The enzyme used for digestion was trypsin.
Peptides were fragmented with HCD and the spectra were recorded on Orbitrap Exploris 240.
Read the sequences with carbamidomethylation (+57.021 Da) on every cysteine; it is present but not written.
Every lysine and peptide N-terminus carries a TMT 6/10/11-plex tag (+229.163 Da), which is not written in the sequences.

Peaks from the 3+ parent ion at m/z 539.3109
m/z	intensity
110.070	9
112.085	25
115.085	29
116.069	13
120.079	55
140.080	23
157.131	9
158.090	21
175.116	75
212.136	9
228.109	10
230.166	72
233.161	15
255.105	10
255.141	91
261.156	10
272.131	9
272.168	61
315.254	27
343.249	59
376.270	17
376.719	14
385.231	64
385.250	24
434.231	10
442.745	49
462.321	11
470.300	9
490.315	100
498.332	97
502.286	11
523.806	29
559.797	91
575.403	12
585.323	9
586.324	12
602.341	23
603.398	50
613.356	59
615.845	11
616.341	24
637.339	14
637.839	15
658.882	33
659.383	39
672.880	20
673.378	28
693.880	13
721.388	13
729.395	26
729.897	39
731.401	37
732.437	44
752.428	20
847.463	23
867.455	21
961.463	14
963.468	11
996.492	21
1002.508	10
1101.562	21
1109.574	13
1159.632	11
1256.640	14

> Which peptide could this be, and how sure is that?
LFLEDRDLLPR
P(correct): 0.99
Alternatives: nothing close

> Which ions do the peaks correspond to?
490.32 -> b2+ | 498.33 -> y4+ | 559.80 -> b7++ | 255.14 -> y2-NH3+ | 175.12 -> y1+ | 230.17 -> tag ion | 385.23 -> y6++ | 272.17 -> y2+ | 343.25 -> b1+ | 613.36 -> y5+ | 120.08 -> immonium F | 603.40 -> b3+ | 442.75 -> y7++ | 732.44 -> b4+ | 673.38 -> b9++ 13C | 315.25 -> a1+ | 112.09 -> immonium R-NH3 | 385.25 -> y3+ | 616.34 -> b8++ | 847.46 -> b5+ | 996.49 -> y8-NH3+ | 867.46 -> y7-NH3+ | 1101.56 -> b7-NH3+ | 158.09 -> y1-NH3+ | 672.88 -> b9++ | 752.43 -> y6-NH3+ | 233.16 -> FL-CO internal | 637.84 -> y10++ 13C | 376.72 -> y6-NH3++ | 637.34 -> y10++ | 1256.64 -> y10-NH3+ | 1109.57 -> y9-NH3+ | 575.40 -> a3+ | 502.29 -> b6++ | 462.32 -> a2+ | 434.23 -> y7-NH3++ | 261.16 -> FL internal | 272.13 -> DR internal

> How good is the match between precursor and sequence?
From the calculated m/z, 539.3172, an error of -11.6 ppm follows.

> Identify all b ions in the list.
b1, b2, b3, b4, b5, b6, b7, b8 and b9.

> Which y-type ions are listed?
y1, y2, y3, y4, y5, y6, y7 and y10.

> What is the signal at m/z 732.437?
m/z 732.437, ion b4+, the first 4 residues (LFLE), charge 1+.